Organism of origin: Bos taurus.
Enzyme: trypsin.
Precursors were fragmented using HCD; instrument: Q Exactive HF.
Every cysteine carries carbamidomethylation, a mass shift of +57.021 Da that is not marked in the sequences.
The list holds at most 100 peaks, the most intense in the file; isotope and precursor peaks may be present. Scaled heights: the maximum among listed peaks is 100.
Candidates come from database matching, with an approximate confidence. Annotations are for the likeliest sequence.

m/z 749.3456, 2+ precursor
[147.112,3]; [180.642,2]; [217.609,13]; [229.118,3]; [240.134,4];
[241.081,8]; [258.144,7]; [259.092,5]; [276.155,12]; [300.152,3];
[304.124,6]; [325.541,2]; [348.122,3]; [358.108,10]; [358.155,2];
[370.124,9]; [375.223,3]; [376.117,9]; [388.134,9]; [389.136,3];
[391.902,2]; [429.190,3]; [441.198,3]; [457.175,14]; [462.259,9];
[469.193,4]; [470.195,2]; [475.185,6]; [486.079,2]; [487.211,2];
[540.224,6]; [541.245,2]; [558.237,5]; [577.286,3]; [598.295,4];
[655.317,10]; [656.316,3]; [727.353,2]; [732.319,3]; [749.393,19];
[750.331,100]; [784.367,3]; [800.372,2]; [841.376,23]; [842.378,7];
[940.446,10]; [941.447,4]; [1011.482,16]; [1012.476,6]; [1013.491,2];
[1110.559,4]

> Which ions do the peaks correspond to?
| m/z | ion |
|---|---|
| 598.295 | y6 |
| 655.317 | y7 +G |
| 784.367 | y8 +E |
| 841.376 | y9 +G |
| 940.446 | y10 +V |
| 1011.482 | y11 +A |
| 1110.559 | y12 +V |
| 259.092 | b2 +EE |
| 388.134 | b3 +E |
| 487.211 | b4 +V |
| 558.237 | b5 +A |
| 241.081 | b2-18 |
| 370.124 | b3-18 |
| 469.193 | b4-18 |
| 540.224 | b5-18 |
| 229.118 | EV internal |
| 300.152 | EVA internal |
| 389.136 | b3 isotope |
| 470.195 | b4-18 isotope |
| 656.316 | y7 isotope |
| 842.378 | y9 isotope |
| 941.447 | y10 isotope |
| 1012.476 | y11 isotope |

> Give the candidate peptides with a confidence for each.
EEEVAVGEGPGPRGD
Confidence: 99%

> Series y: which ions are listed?
y6, y7, y8, y9, y10, y11 and y12.